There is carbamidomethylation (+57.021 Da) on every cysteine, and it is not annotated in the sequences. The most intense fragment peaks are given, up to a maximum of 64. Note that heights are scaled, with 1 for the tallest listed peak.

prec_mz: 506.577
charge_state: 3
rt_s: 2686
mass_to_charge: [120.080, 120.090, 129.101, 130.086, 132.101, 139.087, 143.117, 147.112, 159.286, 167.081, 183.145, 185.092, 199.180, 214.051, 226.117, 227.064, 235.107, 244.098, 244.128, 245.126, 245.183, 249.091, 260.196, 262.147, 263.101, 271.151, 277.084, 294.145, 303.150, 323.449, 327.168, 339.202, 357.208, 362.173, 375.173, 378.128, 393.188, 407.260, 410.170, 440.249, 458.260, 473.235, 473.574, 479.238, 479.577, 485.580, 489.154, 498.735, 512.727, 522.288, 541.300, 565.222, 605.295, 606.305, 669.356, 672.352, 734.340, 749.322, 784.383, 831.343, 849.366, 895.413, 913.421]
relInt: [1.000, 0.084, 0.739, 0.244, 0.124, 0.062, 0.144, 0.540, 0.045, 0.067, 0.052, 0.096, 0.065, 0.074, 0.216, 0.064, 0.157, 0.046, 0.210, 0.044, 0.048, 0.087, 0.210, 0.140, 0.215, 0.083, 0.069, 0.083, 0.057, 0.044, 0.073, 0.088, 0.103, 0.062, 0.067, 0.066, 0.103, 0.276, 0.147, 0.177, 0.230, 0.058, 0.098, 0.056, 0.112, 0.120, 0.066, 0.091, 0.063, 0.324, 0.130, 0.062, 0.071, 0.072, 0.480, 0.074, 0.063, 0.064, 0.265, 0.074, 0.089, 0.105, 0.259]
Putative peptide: DKITM[+15.9949]EDFDFLK
Posterior probability: 0.99
Also possible: nothing close
Theoretical neutral mass: 1516.7119 Da | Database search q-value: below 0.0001 | Species: Caenorhabditis elegans | Order not shown by the fragments: D1-K2
Annotation: 147.11: y1; 260.20: y2; 407.26: y3; 522.29: y4; 669.36: y5; 784.38: y6; 913.42: y7; 244.13: b2; 357.21: b3; 458.26: b4; 605.30: b5; 303.15: b5 2+; 734.34: b6; 849.37: b7; 129.10: y1-H2O; 130.09: y1-NH3; 895.41: y7-H2O; 226.12: b2-H2O; 339.20: b3-H2O; 440.25: b4-H2O; 294.15: b5-H2O 2+; 831.34: b7-H2O; 235.11: internal DF-CO; 249.09: internal TM[+15.9949]; 263.10: internal DF; 277.08: internal M[+15.9949]E; 362.17: internal ITM[+15.9949]; 378.13: internal TM[+15.9949]E; 410.17: internal FDF; 120.08: imm(F)

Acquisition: Source organism: Caenorhabditis elegans. The sample: material: embryos; treatment: heat stress (26 °C); extract: GFP-Trap immunoprecipitation. Proteolytic enzyme: trypsin. Spectra were recorded on Orbitrap Exploris 480 using HCD fragmentation.